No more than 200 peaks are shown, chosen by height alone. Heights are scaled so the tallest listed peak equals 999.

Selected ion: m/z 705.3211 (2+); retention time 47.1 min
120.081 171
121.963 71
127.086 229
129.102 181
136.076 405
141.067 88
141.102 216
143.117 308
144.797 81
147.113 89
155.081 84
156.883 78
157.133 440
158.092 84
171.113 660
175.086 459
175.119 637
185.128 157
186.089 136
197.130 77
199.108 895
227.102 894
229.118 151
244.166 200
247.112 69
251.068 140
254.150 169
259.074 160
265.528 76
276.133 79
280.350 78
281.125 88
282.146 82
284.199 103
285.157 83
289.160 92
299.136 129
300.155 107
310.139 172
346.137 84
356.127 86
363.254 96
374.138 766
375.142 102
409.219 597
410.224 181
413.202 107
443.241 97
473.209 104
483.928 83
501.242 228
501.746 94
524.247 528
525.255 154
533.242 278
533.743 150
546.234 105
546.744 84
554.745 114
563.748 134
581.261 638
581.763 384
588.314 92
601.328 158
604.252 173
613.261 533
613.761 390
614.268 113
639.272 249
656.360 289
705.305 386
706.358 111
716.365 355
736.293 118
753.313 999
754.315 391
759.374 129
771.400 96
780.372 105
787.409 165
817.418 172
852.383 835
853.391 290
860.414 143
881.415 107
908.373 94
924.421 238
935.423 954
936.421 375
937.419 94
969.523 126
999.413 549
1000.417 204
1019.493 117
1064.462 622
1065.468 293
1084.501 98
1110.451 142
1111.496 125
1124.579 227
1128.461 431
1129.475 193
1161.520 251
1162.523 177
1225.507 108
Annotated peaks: 175.119 y1 +R, 409.219 y3 +SF, 524.247 y4 +D, 639.272 y5 +D, 753.313 y6 +N, 852.383 y7 +V, 999.413 y8 +M(ox), 1128.461 y9 +E, 1225.507 y10 +P, 613.261 y10^2, 185.128 b2 +LA, 158.092 y1-NH3, 736.293 y6-NH3, 935.423 y8-CH4SO, 1064.462 y9-CH4SO, 1110.451 y9-H2O, 1161.520 y10-CH4SO, 581.261 y10-CH4SO^2, 604.252 y10-H2O^2, 937.419 b9-CH4SO, 157.133 a2, 356.127 internal PEM(ox)-H2O, 374.138 internal PEM(ox), 473.209 internal PEM(ox)V, 120.081 F immonium, 375.142 internal PEM(ox) iso1, 410.224 y3 iso1, 525.255 y4 iso1, 581.763 y10-CH4SO^2 iso1, 613.761 y10^2 iso1, 614.268 y10^2 iso2, 754.315 y6 iso1, 853.391 y7 iso1, 936.421 y8-CH4SO iso1, 1000.417 y8 iso1, 1065.468 y9-CH4SO iso1, 1162.523 y10-CH4SO iso1
Top hit: LAPEM(ox)VNDDSFR - confident, 99%
Modified residues: oxidation on M5
Monoisotopic mass: 1408.6293 Da
Precursor error: -1.2 ppm
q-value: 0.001
Source protein: Beta-ketoacyl-[acyl-carrier-protein] synthase III (fabH2, A0A918Q4N2)
Position in protein: 208-219
Species: Echinicola pacifica
Precursor neutral mass: 1408.628 Da

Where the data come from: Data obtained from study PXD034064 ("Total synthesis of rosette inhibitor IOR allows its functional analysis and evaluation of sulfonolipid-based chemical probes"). Photoaffinity probe (7.5 µM) labelling with UV crosslinking, then click chemistry to biotin-TAMRA. Streptavidin enrichment with on-bead trypsin/Lys-C digestion, or in-gel digestion. Nano-LC on a 50 cm C18 column, DDA on Q Exactive Plus/HF. Protease used: trypsin.